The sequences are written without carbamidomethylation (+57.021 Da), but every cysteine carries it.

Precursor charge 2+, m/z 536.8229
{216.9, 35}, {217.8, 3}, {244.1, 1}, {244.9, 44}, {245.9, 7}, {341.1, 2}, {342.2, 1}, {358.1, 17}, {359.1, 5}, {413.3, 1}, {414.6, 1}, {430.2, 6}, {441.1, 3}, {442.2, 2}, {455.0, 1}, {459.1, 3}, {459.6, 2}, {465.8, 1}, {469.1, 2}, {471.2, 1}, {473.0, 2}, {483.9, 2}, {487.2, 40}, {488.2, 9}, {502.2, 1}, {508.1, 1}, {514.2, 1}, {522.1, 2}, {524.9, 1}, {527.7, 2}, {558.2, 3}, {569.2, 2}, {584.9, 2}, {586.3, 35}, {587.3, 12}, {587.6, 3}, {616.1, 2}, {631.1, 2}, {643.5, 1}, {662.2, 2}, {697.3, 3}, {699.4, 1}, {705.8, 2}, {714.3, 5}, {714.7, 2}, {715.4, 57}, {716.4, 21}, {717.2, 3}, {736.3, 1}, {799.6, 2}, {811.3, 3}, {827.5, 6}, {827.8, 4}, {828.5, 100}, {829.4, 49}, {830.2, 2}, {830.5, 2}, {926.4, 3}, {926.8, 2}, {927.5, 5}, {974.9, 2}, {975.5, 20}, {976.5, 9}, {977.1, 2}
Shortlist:
1. PFIEVGAIVK - 99%
Mods: none
Elemental formula: C52H85N11O13
Monoisotopic mass: 1071.6328 Da
Backbone bonds with an ion: 8 of 9
Source protein: Biotin carboxyl carrier protein of acetyl-CoA carboxylase (HLI17_11185, A0A7Y2W5M7)
Location: 99-108
Labelled peaks:
- 430.2: y4+
- 586.3: y6+
- 715.4: y7+
- 828.5: y8+
- 975.5: y9+
- 244.9: b2+
- 358.1: b3+
- 714.3: b7+
- 827.5: b8+
- 926.4: b9+
- 216.9: a2+
- 459.1: a4+
- 558.2: a5+
- 487.2: y5+ or b4+
- 527.7: precursor-H2O++
- 587.3: y6+ isotope
- 716.4: y7+ isotope
- 829.4: y8+ isotope
- 976.5: y9+ isotope

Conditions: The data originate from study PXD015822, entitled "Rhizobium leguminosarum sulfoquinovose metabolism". Sampled organism(s): Rhizobium cf. leguminosarum. Experimental condition: material: whole cell lysate; treatment: sulfoquinovose. Proteins were digested with trypsin. Precursors were fragmented using CID; instrument: LTQ Orbitrap Elite. Expect fragment mass errors of up to 0.5 m/z.